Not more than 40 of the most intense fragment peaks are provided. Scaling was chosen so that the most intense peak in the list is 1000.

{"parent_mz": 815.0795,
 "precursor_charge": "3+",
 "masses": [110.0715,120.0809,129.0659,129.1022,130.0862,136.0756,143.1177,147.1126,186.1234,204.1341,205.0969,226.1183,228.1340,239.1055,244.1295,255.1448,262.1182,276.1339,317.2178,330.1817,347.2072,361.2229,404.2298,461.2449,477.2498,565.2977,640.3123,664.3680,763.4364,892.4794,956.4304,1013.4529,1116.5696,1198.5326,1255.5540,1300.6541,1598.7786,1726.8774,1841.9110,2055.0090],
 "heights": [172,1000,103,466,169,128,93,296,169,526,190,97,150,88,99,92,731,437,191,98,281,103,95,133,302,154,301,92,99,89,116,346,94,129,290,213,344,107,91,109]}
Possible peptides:
1) AGFINVDKPSNPSSHEVVSW[+31.9898]IK [0.85]
2) something else [0.15]
Matched intensity: 52%; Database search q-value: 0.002; Neutral mass: 2442.217 Da
Explained peaks: immonium H (110.0715), immonium F (120.0809), b(2) (129.0659), y(1)-H2O (129.1022), y(1)-NH3 (130.0862), y(1) (147.1126), internal GF (205.0969), internal IN (228.1340), internal DK (244.1295), b(3) (276.1339), y(3)-NH3 (461.2449), y(4) (565.2977), y(5) (664.3680), y(6) (763.4364), y(7) (892.4794), y(9) (1116.5696), y(11) (1300.6541), y(14) (1598.7786), y(15) (1726.8774), y(16) (1841.9110), y(18) (2055.0090)

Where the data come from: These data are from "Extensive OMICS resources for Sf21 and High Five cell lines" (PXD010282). Organisms in this study: Spodoptera frugiperda and Trichoplusia ni. The sample: strain: Sf21; material: cells; extract: tryptic peptides, high pH reversed-phase prefractionated; method: MaxQuant Andromeda peak list, HCD FTMS. enzyme=trypsin. Fragment peaks have been charge-reduced to 1+ wherever their charge could be determined.